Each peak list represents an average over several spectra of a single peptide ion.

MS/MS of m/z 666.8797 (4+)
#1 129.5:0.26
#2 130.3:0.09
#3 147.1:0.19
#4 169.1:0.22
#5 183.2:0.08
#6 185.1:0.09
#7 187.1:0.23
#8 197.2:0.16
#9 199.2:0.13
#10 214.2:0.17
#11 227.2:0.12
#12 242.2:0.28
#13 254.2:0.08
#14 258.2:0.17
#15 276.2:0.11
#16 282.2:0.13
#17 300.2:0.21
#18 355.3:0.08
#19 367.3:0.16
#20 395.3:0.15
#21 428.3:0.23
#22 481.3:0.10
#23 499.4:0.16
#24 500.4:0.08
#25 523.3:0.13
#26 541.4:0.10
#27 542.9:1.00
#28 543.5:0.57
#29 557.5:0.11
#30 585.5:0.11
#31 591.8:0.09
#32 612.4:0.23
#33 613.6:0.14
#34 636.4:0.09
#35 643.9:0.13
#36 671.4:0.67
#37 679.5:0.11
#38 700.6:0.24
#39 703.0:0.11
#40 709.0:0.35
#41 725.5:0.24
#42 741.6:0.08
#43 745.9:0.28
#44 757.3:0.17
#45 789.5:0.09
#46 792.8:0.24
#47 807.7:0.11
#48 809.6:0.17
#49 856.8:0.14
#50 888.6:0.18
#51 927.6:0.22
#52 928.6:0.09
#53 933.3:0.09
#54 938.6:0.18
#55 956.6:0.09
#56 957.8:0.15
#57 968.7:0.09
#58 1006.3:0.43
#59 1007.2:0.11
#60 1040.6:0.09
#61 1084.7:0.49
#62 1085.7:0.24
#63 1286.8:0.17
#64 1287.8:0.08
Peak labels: 147.1 y(1) +K | 276.2 y(2) +E | 585.5 y(5) +PLV | 741.6 y(6) +R | 888.6 y(7) +F | 1084.7 y(9) +PV | 542.9 y(9)++ | 1286.8 y(11) +SD | 643.9 y(11)++ | 700.6 y(12)++ +L | 757.3 y(13)++ +L | 792.8 y(14)++ +A | 856.8 y(15)++ +K | 957.8 y(17)++ +SD | 1006.3 y(18)++ +P | 671.4 y(18)+++ | 709.0 y(19)+++ +L | 187.1 b(2) +EG | 300.2 b(3) +L | 1040.6 b(19)++ | 258.2 y(2)-H2O | 169.1 b(2)-H2O | 282.2 b(3)-H2O | 395.3 b(4)-H2O | 523.3 b(5)-H2O | 636.4 b(6)-H2O | 541.4 b(10)++ or b(5) | 1085.7 y(9) 13C | 1287.8 y(11) 13C
Likeliest peptide: EGLLQLPSDKALLSDPVFRPLVEK
Assignment confidence: 0.99
Mods: none; Calculated mass: 2663.4898 Da; Matched intensity: 55%; Backbone bonds with an ion: 16 of 23

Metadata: The biological material was derived from Zea mays. The experiment used HCD for fragmentation. MS2 resolution: low (0.5 m/z tolerance).